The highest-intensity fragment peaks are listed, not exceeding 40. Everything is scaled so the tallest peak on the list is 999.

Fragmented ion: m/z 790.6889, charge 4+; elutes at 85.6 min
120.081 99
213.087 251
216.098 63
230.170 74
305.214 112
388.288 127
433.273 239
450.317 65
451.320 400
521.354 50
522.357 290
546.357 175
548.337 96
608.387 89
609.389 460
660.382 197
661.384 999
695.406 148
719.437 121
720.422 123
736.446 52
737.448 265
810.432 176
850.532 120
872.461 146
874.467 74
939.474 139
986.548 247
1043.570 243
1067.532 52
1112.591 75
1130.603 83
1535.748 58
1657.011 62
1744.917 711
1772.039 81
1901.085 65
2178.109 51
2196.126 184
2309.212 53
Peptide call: (+304.21)-QIDPDLGSQEDFK(+304.21)DLLQSAK(+304.21) (99%)
PTMs: a TMTpro tag on the N-terminus, a TMTpro tag on K13 and a TMTpro tag on K20
Chemical formula: C121[13C]21H230N28[15N]6O45
Theoretical neutral mass: 3158.7281 Da
Error: -0.5 ppm
Bond coverage: 11 of 19
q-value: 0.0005
Protein: Amino acid transporter heavy chain SLC3A2 (Slc3a2, Q794F9)
Position in protein: 172-191
Precursor neutral mass: 3158.726 Da
Stretches of unproven order: P4-L6, Q9-L15
Interpreted peaks:
- 120.08: imm F
- 213.09: int DP
- 216.10: int SQ
- 305.21: tag ion
- 433.27: b1
- 451.32: y1
- 522.36: y2
- 546.36: b2
- 548.34: int K(+304.21)D
- 609.39: y3
- 661.38: b3
- 695.41: int DFK(+304.21)
- 719.44: y4-H2O
- 720.42: y4-NH3
- 737.45: y4
- 810.43: int DFK(+304.21)D
- 850.53: y5
- 986.55: b6
- 1043.57: b7
- 1112.59: b8-H2O
- 1130.60: b8

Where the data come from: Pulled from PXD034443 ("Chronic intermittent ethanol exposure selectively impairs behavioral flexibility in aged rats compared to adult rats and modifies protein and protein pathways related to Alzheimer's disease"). The analysed material came from Rattus norvegicus. Digestion: trypsin. Data acquired on Q Exactive HF.